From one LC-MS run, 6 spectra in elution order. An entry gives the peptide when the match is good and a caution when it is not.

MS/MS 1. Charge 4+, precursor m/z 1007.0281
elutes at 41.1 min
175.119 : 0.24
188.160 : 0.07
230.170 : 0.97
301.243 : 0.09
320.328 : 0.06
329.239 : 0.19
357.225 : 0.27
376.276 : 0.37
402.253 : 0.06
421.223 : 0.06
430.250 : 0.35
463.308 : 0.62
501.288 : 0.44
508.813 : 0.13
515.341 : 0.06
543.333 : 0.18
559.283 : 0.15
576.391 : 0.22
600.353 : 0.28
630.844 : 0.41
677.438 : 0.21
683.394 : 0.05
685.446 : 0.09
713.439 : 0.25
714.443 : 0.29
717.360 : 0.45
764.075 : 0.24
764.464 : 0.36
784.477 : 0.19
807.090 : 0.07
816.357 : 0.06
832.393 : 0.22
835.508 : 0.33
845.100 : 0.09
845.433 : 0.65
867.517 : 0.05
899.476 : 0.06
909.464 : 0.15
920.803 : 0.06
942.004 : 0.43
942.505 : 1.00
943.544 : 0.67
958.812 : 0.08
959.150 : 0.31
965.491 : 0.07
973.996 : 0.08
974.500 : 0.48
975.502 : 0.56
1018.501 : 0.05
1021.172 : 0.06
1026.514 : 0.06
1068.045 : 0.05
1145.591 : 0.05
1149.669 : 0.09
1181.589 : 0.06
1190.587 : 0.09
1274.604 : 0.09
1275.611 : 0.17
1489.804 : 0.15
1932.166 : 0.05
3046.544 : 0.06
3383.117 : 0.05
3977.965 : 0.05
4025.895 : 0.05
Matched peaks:
230.170: intact tag
301.243: a1
329.239: b1
376.276: y1
463.308: y2
501.288: b3
576.391: y3
677.438: y4
717.360: b5
764.075: b16(3+)
764.464: y5
807.090: b17(3+)
835.508: y6
845.433: b18(3+)
958.812: b21(3+)
959.150: b21(3+)+i
1149.669: y10
1274.604: b11
1275.611: b11+i
1489.804: y13
Potential peptides:
* (+229.16)-VGDTDGTGNLDGK(+229.16)K(+229.16)EDEDPQDGGSLASTLSK(+229.16) selected as M+2 [highly likely]
PTMs: a TMT 6/10/11-plex tag on the N-terminus, a TMT 6/10/11-plex tag on K13, a TMT 6/10/11-plex tag on K14 and a TMT 6/10/11-plex tag on K31 | Bond coverage: 14 of 30 | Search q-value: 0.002 | Species: Mus musculus | Observed mass: 4024.083 Da (M+2 peak) | Residues the ladder does not order: G2-D3, T4-D5, G6-D11, G12-D16, P19-D21, G22-L25

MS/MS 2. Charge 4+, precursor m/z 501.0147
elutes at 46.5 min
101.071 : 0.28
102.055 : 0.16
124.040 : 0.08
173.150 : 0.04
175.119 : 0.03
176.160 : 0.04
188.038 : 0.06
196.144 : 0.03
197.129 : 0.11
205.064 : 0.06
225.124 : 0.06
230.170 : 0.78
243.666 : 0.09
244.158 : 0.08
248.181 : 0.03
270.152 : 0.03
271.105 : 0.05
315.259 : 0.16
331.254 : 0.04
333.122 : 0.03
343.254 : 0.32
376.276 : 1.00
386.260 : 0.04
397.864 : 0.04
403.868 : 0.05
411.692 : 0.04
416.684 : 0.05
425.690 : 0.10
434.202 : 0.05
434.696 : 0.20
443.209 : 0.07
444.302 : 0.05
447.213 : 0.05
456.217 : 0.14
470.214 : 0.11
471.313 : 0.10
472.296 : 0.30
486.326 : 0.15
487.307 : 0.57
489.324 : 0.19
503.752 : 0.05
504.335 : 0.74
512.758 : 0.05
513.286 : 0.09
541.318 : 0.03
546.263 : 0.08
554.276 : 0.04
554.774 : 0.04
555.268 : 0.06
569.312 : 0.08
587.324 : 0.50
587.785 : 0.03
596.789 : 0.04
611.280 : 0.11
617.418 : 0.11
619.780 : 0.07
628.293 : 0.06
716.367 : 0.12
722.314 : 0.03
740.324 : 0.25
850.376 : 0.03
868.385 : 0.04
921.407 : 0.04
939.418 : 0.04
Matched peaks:
101.071: Q immonium
102.055: E immonium
205.064: GM(+15.99) internal
230.170: intact tag
244.158: y2-NH3(2+)
315.259: a1
333.122: GM(+15.99)Q internal
343.254: b1
376.276: y1
444.302: a2
472.296: b2
486.326: y2-H2O
487.307: y2-NH3
504.335: y2
611.280: b3
617.418: y3
722.314: b4-H2O
740.324: b4
850.376: b5-H2O
868.385: b5
921.407: b6-H2O
939.418: b6
Potential peptides:
* (+229.16)-IEDEQALGM(+15.99)QLQK(+229.16) with an aluminium ion in place of three protons (+23.958 Da) (unlocalised) [highly likely]
Observed mass: 2000.030 Da

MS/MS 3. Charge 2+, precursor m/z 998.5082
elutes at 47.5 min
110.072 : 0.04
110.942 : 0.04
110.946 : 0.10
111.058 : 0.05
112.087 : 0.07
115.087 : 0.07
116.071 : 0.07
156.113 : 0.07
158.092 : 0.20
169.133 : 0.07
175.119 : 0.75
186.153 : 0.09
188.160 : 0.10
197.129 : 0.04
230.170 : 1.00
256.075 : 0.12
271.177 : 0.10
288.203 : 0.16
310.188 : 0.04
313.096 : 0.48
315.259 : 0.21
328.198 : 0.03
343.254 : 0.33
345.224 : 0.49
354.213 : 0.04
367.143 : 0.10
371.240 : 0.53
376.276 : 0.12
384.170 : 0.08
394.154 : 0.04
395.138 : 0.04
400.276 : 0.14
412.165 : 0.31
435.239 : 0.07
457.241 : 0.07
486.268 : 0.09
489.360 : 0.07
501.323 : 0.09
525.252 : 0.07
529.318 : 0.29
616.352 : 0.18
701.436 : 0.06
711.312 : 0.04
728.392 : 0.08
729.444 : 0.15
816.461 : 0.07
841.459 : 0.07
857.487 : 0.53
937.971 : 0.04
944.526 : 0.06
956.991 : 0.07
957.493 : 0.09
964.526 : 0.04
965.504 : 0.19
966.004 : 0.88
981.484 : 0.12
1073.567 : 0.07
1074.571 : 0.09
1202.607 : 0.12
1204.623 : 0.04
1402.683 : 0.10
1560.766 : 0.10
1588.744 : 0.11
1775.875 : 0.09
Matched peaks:
112.087: R-NH3 immonium
158.092: y1-NH3
175.119: y1
230.170: intact tag
271.177: y2-NH3
288.203: y2
315.259: a1
343.254: b1
371.240: y3-CH4SO
400.276: b2
435.239: y3
486.268: y4-CH4SO
501.323: a3
529.318: b3
616.352: b4
728.392: y6-CH4SO
816.461: b6
944.526: b7
965.504: parent-CH4SO(2+)
966.004: parent-CH4SO(2+)+i
1073.567: b8
1074.571: b8+i
1202.607: b9
Potential peptides:
* (+229.16)-LGESLSQEELEDM(+15.99)IR selected as M+2 [almost certain]
PTMs: a TMT 6/10/11-plex tag on the N-terminus and oxidation on M13 | Bond coverage: 11 of 14 | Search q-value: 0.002 | Species: Mus musculus | Observed mass: 1995.002 Da (M+2 peak) | Residues the ladder does not order: L5-S6, L10-D12

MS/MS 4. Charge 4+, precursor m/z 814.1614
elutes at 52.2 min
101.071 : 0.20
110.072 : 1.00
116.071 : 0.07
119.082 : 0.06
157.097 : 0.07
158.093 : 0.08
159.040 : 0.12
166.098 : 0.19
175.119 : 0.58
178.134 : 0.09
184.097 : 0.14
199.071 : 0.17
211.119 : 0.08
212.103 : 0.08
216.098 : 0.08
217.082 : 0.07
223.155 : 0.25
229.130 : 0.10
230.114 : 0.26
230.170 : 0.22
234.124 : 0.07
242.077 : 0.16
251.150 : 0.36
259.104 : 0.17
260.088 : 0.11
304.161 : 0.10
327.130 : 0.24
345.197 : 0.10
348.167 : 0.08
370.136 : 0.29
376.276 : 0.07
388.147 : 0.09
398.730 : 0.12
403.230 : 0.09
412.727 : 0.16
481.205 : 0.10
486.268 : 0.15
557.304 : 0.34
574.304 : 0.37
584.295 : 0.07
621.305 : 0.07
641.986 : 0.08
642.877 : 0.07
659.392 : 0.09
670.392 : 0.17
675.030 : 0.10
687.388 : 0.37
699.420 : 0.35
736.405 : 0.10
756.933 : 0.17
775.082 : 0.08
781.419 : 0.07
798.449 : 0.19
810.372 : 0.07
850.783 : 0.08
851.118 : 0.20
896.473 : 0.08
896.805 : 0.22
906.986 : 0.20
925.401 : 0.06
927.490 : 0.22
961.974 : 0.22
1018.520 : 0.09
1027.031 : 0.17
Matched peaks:
101.071: Q immonium
110.072: H immonium
158.093: y1-NH3
175.119: y1
230.170: intact tag
304.161: y2
345.197: b1
403.230: y3
412.727: b5(2+)
481.205: HLDD internal
574.304: b3
584.295: b8(2+)
659.392: a4
687.388: b4
Potential peptides:
* (+229.16)-DTQLHLDDALRGQ(+0.98)EDLK(+100.02)EQLAMVER [less likely]
* (+229.16)-DTQLHLDDALRGQEDLK(+100.02)EQ(+0.98)LAMVER [less likely]
Observed mass: 3252.616 Da

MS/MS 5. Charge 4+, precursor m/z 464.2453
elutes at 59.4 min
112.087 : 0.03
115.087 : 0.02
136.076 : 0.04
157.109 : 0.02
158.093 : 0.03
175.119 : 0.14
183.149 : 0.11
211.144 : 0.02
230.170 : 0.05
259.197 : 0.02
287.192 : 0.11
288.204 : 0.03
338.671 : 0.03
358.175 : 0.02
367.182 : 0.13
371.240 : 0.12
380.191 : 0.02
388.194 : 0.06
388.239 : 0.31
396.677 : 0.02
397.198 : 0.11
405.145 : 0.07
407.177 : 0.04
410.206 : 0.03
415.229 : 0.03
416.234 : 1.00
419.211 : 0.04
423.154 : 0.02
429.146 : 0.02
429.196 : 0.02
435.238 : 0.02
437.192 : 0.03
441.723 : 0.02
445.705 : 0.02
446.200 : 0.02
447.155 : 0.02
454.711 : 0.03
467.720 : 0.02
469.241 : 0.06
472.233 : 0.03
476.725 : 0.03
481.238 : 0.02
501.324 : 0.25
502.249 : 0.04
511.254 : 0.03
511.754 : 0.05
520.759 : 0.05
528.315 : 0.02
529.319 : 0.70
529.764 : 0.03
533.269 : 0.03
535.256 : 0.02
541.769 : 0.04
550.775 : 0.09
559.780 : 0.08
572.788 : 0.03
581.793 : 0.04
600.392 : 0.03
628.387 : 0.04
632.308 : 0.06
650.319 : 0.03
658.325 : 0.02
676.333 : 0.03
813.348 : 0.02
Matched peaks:
112.087: R-NH3 immonium
157.109: y1-H2O
158.093: y1-NH3
175.119: y1
183.149: PL-CO internal
211.144: PL internal
230.170: intact tag
259.197: a1
287.192: b1
288.204: y2
371.240: y3-CH4SO
388.239: a2
416.234: b2
435.238: y3
501.324: a3
529.319: b3
600.392: a4
628.387: b4
Potential peptides:
* (+229.16)-GELVPLDTVLDM(+15.99)LR with a calcium ion in place of two protons (+37.947 Da) (unlocalised) [highly likely]
Species: Mus musculus | Observed mass: 1852.952 Da

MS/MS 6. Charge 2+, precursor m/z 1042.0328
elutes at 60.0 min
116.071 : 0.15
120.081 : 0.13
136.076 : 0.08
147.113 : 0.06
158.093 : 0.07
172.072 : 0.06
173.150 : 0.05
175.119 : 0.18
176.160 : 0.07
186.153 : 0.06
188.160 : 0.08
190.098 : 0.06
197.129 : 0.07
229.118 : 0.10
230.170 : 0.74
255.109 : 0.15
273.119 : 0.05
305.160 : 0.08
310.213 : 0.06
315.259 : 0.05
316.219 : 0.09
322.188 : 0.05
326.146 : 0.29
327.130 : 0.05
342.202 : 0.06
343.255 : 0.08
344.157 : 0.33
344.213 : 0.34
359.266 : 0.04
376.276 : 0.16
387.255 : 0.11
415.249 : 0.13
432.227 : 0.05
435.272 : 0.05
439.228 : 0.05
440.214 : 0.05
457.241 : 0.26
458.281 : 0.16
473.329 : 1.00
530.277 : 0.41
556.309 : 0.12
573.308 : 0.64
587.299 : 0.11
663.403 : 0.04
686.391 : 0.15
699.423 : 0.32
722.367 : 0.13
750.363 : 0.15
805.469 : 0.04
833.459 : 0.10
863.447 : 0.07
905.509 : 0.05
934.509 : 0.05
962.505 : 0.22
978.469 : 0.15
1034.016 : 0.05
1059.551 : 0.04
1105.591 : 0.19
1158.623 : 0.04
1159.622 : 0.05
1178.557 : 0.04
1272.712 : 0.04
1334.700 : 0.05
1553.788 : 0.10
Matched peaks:
120.081: F immonium
136.076: Y immonium
158.093: y1-NH3
175.119: y1
230.170: intact tag
305.160: y2-NH3
316.219: a1
322.188: y2
344.213: b1
387.255: a2
415.249: b2
435.272: y3
530.277: b3
587.299: b4
722.367: a5
750.363: b5
863.447: b6
905.509: y7
978.469: b7
1105.591: y9
1178.557: b9
1553.788: y13
Potential peptides:
* (+229.16)-NADGYIDAEE(+14.02)LAE(+14.02)IFR [highly likely]
PTMs: a TMT 6/10/11-plex tag on the N-terminus, methylation on E10 and methylation on E13 | Mass error: +1.8 ppm | Bond coverage: 11 of 15 | Species: Mus musculus | Observed mass: 2082.051 Da | Residues the ladder does not order: A8-E9, E10-E13

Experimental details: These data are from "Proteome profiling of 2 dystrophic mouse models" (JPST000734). The origin of the sample is Mus musculus. Sample details: strain: C57BL/6 background; material: tibialis anterior muscle; health: mixed: healthy and Duchenne muscular dystrophy models; time: 80 weeks of age; multiplexed genotypes: wild type, mdx, mdx52 (3 mice each); fraction: IEF fraction 14. Digestion enzyme: trypsin. The mass spectrometer used was Q Exactive, with HCD as the fragmentation method.